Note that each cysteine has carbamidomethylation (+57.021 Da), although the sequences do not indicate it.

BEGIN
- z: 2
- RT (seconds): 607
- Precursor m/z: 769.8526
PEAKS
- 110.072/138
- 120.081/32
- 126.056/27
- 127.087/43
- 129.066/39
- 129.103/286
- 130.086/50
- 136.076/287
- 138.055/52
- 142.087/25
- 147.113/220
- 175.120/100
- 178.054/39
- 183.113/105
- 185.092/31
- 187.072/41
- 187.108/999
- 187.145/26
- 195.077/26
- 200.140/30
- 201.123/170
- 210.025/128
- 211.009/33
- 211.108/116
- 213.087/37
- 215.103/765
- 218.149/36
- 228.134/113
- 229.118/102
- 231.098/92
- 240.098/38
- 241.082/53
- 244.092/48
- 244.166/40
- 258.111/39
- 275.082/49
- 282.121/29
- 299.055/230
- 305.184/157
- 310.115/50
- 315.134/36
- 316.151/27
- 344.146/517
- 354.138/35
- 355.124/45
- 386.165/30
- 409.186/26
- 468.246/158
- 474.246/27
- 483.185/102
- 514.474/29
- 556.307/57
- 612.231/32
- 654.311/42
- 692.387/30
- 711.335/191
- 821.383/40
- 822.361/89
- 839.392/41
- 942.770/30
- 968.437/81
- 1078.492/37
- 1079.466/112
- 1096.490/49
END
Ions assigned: 129.103 -> y1-H2O; 130.086 -> y1-NH3; 136.076 -> Y immonium; 147.113 -> y1; 187.072 -> internal GE; 187.108 -> a2; 200.140 -> y2-H2O; 201.123 -> y2-NH3; 211.108 -> internal VE-H2O; 215.103 -> b2; 218.149 -> y2; 228.134 -> internal VQ; 229.118 -> internal VE; 240.098 -> internal QE-H2O; 244.092 -> internal GGE; 258.111 -> internal QE; 305.184 -> y3; 316.151 -> a3; 344.146 -> b3; 386.165 -> internal QEQ; 468.246 -> y4; 654.311 -> y6; 711.335 -> y7; 821.383 -> y8-H2O; 822.361 -> y8-NH3; 839.392 -> y8; 968.437 -> y9; 1078.492 -> y10-H2O; 1079.466 -> y10-NH3; 1096.490 -> y10
Matches:
#1 DVEVQEQGGEYSAK (high)
Mods: none | Formula: C64H99N17O27 | Theoretical neutral mass: 1537.6896 Da | Mass error: +0.7 ppm | Observed mass: 1537.691 Da

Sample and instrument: The sample derives from Glycine max. Experimental condition: strain: Williams 82; material: stem; genotype: GmIFS2-YFP transgenic; treatment: Sclerotinia sclerotiorum infection; extract: anti-GFP co-immunoprecipitation. Cleaved with trypsin. The instrument in this experiment was Q Exactive.